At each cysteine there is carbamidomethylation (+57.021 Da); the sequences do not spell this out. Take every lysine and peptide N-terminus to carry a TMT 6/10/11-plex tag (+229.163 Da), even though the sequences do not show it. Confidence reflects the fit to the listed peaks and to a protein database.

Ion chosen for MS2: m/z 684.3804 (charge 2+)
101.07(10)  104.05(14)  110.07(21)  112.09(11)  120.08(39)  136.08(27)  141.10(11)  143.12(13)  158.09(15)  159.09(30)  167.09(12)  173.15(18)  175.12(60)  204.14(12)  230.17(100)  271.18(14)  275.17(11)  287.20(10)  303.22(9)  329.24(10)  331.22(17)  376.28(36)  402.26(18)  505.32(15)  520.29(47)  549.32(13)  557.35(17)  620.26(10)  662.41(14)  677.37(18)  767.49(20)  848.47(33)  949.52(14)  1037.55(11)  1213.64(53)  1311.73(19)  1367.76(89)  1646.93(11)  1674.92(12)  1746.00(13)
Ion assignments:
175.12 → y1 +R
520.29 → y4 +TML
1037.55 → y9
331.22 → b1 +T
402.26 → b2 +A
549.32 → b3 +F
662.41 → b4 +L
848.47 → b6 +AD
949.52 → b7 +T
158.09 → y1-NH3
271.18 → y2-NH3
303.22 → a1
1367.76 → p
104.05 → immonium M
112.09 → immonium R-NH3
120.08 → immonium F
230.17 → intact tag
ID: TAFLADTMLR (prob. 0.55); else TAFIADTMLR (prob. 0.40)
The I/L forms fit the peaks equally well.

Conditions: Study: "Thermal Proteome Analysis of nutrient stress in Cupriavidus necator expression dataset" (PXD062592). Taxonomy: Cupriavidus necator H16. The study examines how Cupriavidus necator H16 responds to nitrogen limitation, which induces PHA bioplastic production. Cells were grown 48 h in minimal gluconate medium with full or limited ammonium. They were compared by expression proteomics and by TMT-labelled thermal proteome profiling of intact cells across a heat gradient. Sample conditions: strain: H16; material: cells. Proteins were cut into peptides with trypsin. Mass spectrometer used: Q Exactive. The software merged each recognised isotope cluster into one peak at charge 1.